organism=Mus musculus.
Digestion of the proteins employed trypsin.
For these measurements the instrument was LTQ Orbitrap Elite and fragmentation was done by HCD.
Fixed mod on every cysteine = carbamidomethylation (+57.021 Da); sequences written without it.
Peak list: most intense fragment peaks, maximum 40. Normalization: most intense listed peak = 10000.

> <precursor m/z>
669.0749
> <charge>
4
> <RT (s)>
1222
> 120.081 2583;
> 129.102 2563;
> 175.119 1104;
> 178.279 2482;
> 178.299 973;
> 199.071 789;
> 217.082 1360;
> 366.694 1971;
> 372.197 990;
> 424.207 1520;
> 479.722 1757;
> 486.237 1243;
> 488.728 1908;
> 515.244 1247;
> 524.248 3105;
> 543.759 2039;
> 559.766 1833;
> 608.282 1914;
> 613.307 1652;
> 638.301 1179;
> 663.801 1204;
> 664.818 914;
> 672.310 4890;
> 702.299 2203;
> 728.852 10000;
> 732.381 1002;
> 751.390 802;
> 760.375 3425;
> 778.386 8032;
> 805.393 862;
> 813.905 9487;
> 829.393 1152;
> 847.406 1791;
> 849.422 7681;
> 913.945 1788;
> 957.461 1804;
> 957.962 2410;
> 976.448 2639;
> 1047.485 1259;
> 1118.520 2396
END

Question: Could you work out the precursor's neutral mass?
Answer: Computed: 2672.270 Da. Method: (m/z − 1.00728) × 4.

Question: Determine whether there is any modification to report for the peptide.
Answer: No modification to report.

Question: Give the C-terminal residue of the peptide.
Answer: Arginine, R.

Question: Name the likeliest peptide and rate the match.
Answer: SQRPSGFSEAAVLQEIRDHCTER (prob. 99%)

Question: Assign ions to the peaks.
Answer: 728.85 (y11++), 813.91 (y13++), 778.39 (y12++), 849.42 (y14++), 672.31 (y10++), 760.38 (b7), 524.25 (b10++), 976.45 (b9), 120.08 (imm(F)), 957.96 (y16++ 13C), 1118.52 (b11), 702.30 (y5), 543.76 (y8++), 608.28 (y9++), 488.73 (b9++), 559.77 (b11++), 957.46 (y16++), 847.41 (b8), 913.95 (y15++), 479.72 (b9-H2O++), 613.31 (b6), 424.21 (b8++), 217.08 (int SE), 1047.49 (b10), 515.24 (b10-H2O++), 486.24 (y11+++), 663.80 (y10-NH3++), 829.39 (b8-H2O), 175.12 (y1), 732.38 (a7), 372.20 (b3), 664.82 (precursor-NH3++++), 805.39 (y13-NH3++), 199.07 (b2-NH3)